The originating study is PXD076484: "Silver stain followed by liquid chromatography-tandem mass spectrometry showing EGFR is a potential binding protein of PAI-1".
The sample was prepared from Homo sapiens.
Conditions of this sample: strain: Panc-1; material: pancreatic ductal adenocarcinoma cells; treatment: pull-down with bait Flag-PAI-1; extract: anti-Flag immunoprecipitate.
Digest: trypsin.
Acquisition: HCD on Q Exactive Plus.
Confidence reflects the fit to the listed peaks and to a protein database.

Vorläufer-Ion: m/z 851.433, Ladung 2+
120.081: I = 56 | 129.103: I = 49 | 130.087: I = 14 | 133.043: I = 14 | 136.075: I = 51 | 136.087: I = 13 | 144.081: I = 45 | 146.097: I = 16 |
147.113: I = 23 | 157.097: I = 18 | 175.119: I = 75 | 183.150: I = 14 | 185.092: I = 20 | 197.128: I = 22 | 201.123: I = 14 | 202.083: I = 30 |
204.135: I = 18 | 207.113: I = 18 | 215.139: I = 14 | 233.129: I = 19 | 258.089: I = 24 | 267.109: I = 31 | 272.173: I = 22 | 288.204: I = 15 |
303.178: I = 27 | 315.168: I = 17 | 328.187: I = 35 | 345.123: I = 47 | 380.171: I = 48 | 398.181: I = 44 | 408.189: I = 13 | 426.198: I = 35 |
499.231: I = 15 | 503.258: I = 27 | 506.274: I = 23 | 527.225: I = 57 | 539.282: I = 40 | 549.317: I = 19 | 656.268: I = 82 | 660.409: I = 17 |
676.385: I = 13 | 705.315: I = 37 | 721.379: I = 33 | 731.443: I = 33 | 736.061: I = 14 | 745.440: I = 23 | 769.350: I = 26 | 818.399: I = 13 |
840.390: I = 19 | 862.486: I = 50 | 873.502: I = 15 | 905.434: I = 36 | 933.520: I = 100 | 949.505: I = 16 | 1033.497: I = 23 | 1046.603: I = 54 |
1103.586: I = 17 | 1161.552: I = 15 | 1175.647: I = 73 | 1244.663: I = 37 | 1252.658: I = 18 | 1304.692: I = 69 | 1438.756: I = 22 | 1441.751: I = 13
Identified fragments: y1 +R at 175.12, y2 +L at 288.20, y6 at 660.41, y7 +A at 731.44, y8 +M at 862.49, y9 +A at 933.52, y10 +I at 1046.60, y11 +E at 1175.65, y12 +E at 1304.69, y13 +H at 1441.75, y13++ at 721.38, b3 +(+26)-FSH at 398.18, b4 +E at 527.23, b5 +E at 656.27, b6 +I at 769.35, b7 +A at 840.39, b3-H2O at 380.17, a1 at 146.10, a2 at 233.13, a4 at 499.23, TV internal at 201.12, HE internal at 267.11, immonium F at 120.08
Proposed peptide: (+26)-FSHEEIAMATVTALR [0.85]
Theoretical neutral mass: 1700.8556 Da; Intensity explained: 49%; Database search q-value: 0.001; Taxon: Homo sapiens; Precursor neutral mass: 1700.851 Da